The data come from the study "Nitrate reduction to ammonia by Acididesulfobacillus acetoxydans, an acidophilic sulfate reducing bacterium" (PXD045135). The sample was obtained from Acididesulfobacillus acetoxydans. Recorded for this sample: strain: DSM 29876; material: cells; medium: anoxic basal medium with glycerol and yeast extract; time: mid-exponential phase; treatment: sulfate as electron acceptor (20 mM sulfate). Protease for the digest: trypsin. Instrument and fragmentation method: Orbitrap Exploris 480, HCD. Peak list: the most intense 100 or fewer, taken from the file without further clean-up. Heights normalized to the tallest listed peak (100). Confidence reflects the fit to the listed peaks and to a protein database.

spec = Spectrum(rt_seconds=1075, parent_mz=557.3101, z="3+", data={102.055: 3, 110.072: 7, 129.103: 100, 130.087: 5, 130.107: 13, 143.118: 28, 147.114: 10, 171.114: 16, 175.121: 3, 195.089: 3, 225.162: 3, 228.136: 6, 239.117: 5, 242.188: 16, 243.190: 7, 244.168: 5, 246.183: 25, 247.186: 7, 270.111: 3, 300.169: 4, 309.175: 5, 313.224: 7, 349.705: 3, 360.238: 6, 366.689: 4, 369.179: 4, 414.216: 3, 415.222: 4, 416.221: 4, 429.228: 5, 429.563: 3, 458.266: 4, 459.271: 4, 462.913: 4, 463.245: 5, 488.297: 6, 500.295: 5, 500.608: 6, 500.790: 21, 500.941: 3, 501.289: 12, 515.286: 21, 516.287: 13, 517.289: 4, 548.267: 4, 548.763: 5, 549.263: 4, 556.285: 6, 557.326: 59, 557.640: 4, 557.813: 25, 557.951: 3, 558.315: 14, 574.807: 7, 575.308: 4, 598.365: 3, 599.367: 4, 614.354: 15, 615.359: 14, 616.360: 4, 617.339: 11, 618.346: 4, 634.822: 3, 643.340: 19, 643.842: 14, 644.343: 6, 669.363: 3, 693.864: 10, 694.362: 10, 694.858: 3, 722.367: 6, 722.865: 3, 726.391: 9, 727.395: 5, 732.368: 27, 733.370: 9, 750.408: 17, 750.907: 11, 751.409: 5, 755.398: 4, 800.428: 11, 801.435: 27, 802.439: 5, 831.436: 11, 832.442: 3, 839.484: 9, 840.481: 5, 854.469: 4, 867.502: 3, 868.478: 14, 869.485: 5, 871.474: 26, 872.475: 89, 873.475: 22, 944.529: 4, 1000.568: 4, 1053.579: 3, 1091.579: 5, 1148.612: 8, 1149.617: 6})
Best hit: AVLTHGFLVDEQGRK
Match confidence: high, 99%
Close rivals: nothing close
Modified residues: none; Precursor mass error: +8.2 ppm; Source protein: Isoleucine--tRNA ligase (ileS, A0A8S0W560); Taxon: Acididesulfobacillus acetoxydans; Order not fixed by the main ion series: A1-V2, G13-R14
Peaks accounted for:
immonium E 102.055
immonium H 110.072
y1-H2O 129.103
y1-NH3 130.087
y1-H2O isotope 130.107
a2 143.118
y1 147.114
b2 171.114
y5-H2O++ 300.169
y5++ 309.175
y3 360.238
y6++ 366.689
y7++ 416.221
y12+++ 462.913
y12+++ isotope 463.245
y4 488.297
y13+++ 500.608
y13+++ isotope 500.941
y10++ 574.807
y10++ isotope 575.308
y5 617.339
y5 isotope 618.346
y11-NH3++ 634.822
y11++ 643.340
y11++ isotope 643.842
y11++ 2nd isotope 644.343
y12++ 693.864
y12++ isotope 694.362
y12++ 2nd isotope 694.858
b7 726.391
b7 isotope 727.395
y6 732.368
y6 isotope 733.370
y13++ 750.408
y13++ isotope 750.907
y13++ 2nd isotope 751.409
y7 831.436
y7 isotope 832.442
b8 839.484
b8 isotope 840.481
y8 944.529
b10 1053.579
y9 1091.579
y10 1148.612
y10 isotope 1149.617
Further peaks fit a co-eluting peptide: LKAWVGPDVK [z=2] - b2 242.188, y2 246.183, b3 313.224, y4 458.266, y5 515.286, y6 614.354, y8 871.474